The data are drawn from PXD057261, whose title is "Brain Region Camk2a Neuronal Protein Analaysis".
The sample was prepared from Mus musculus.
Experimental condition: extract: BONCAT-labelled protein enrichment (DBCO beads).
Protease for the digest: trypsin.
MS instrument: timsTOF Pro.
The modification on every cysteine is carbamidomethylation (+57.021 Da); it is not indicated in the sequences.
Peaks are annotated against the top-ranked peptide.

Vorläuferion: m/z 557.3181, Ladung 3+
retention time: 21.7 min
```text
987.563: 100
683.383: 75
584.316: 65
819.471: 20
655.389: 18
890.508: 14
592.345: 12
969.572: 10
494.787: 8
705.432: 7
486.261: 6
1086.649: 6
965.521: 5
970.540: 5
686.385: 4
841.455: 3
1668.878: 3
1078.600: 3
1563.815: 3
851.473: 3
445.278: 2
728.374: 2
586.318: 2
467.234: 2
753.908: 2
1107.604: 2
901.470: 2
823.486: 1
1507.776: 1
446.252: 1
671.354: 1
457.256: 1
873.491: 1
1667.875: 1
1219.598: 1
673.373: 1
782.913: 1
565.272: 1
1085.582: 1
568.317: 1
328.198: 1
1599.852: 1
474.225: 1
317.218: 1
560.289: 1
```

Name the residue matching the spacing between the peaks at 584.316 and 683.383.
The residue matching the gap of 99.067 is valine (V), residue mass 99.068.

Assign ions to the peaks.
317.218 y3; 445.278 y4; 592.345 y5; 705.432 y6; 819.471 y7; 890.508 y8; 987.563 y9; 584.316 b6; 683.383 b7; 851.473 b9; 965.521 b10; 1078.600 b11; 873.491 y8-NH3; 970.540 y9-NH3; 467.234 b5-H2O; 753.908 b15-NH3^2+; 655.389 a7; 671.354 internal PANLFQ

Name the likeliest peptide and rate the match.
SRPGSVVPANLFQGIK (confidence 99%)

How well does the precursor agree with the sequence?
Using the theoretical m/z of 557.3177, one obtains an error of +0.8 ppm.

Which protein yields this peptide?
Ubiquitin carboxyl-terminal hydrolase 33 (Usp33, Q8R5K2), residues 212 to 227 (shared; other genes: 1).

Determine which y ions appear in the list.
y3, y4, y5, y6, y7, y8 and y9.

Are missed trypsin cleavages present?
None.